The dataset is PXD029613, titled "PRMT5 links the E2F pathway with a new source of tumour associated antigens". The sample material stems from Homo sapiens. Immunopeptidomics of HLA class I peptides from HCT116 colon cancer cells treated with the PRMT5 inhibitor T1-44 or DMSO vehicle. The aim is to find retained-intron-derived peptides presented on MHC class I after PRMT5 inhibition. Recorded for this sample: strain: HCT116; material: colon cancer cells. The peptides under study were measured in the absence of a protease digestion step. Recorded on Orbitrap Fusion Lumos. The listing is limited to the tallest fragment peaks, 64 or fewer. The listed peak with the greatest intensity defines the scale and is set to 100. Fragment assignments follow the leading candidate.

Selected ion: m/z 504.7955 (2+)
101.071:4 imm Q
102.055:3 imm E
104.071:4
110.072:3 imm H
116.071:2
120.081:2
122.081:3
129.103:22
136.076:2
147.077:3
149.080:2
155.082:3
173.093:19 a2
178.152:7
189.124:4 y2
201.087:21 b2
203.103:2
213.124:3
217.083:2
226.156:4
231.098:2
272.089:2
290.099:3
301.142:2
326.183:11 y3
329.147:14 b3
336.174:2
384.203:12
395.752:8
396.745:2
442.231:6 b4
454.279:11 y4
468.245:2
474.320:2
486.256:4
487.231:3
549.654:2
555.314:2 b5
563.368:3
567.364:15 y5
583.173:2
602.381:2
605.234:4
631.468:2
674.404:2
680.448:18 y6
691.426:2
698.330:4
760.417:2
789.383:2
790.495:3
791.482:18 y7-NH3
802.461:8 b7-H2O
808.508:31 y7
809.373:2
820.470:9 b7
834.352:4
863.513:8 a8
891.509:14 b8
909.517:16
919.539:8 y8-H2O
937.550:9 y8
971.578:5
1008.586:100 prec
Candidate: AEQLIKHAV (0.99)
Elemental formula: C45H77N13O13
Calculated mass: 1007.5764 Da
Precursor mass error: +0.1 ppm
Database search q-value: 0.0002
Protein match: Amyloid protein-binding protein 2 (APPBP2, Q92624)
Residues: 265-273
Protein's organism: Homo sapiens
Observed mass: 1007.576 Da